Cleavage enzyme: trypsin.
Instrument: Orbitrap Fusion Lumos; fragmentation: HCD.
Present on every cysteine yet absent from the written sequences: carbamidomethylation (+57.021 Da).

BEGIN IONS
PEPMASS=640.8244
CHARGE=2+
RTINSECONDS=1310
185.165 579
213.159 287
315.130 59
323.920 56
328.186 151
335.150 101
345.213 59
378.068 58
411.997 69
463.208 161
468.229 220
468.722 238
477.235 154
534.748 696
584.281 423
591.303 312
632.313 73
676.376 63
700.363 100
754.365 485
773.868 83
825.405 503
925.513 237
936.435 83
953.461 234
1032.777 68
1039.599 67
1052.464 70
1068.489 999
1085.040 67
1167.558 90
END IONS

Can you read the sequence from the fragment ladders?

The 2+ precursor at m/z 640.8244 corresponds to a neutral mass of 1279.634 Da.

Here is the y series, read from the C-terminus and starting from water plus a proton (19.018):
y2 335.150: +316.132 = a gap (could be C(+57.02) + R, in either order)
y3 463.208: +128.058 = Q
y4 591.303: +128.095 = K
y5 754.365: +163.062 = Y
y6 825.405: +71.040 = A
y7 953.461: +128.056 = Q
y8 1068.489: +115.028 = D
y9 1167.558: +99.069 = V
Delta mass, final y ion to intact peptide (MH+): 113.08 = L/I

The b series is read from the N-terminus and starts from a proton (1.007):
b2 213.159: +212.152 = a gap (could be L/I + V, in either order)
b3 328.186: +115.027 = D

So far the sequence reads LVDQAYKQ[gap 316.132], with masses in place of the unread parts. L is written for L/I.

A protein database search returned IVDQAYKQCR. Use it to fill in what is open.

C(+57.02)R weighs 316.132, for the gap of 316.132.
Total: 1279.634 Da calculated, 1279.634 Da from the precursor.

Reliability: confident
Identified fragments:
y2	335.150
y3	463.208
y4	591.303
y5	754.365
y6	825.405
y7	953.461
y7^2	477.235
y8	1068.489
y8^2	534.748
y9	1167.558
y9^2	584.281
b2	213.159
b3	328.186
y7-17	936.435
y7-17^2	468.722
a2	185.165
precursor-17^2	632.313
int. DQA	315.130